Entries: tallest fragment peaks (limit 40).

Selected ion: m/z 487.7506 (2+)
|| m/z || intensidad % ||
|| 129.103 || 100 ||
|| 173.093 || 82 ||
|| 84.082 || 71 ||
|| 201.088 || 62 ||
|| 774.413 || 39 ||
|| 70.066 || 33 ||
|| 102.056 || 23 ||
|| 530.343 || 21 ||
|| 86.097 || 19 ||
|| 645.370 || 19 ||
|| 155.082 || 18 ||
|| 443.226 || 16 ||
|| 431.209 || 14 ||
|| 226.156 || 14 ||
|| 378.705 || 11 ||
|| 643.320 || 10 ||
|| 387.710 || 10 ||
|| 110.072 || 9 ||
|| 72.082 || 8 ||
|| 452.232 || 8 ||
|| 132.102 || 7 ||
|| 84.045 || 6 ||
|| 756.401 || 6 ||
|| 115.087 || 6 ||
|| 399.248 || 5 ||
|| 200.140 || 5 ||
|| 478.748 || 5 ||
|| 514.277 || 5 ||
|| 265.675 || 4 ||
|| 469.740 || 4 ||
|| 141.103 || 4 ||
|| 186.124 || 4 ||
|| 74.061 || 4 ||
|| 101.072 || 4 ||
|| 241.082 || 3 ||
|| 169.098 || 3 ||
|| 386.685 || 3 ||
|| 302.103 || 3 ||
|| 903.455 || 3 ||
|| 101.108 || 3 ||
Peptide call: AEEDRKNL
Posterior probability: 60%
Lower-ranked matches: AEEDGRGKL (confidence 30%)
Different peptides fit this precursor.
Neutral mass: 973.487 Da
Fragment ions under the best match: {"a2": 173.093, "immonium K-NH3": 84.082, "b2": 201.088, "y6": 774.413, "immonium E": 102.056, "y4": 530.343, "immonium L/I": 86.097, "y5": 645.370, "y7-H2O^2+": 443.226, "y6-H2O^2+": 378.705, "y6^2+": 387.710, "y7^2+": 452.232, "y1": 132.102, "immonium E-H2O": 84.045, "y6-H2O": 756.401, "int RKN": 399.248, "precursor-H2O^2+": 478.748, "int DRKN": 514.277, "y4^2+": 265.675, "y7": 903.455, "immonium K": 101.108}

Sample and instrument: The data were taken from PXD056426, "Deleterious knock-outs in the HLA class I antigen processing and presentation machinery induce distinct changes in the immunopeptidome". Sample origin: Homo sapiens. Recorded for this sample: strain: HAP1; material: cultured cells; extract: HLA class I immunopeptides (W6/32 immunoprecipitation). No protease was used to prepare these peptides. For these measurements the instrument was Q Exactive HF and fragmentation was done by HCD.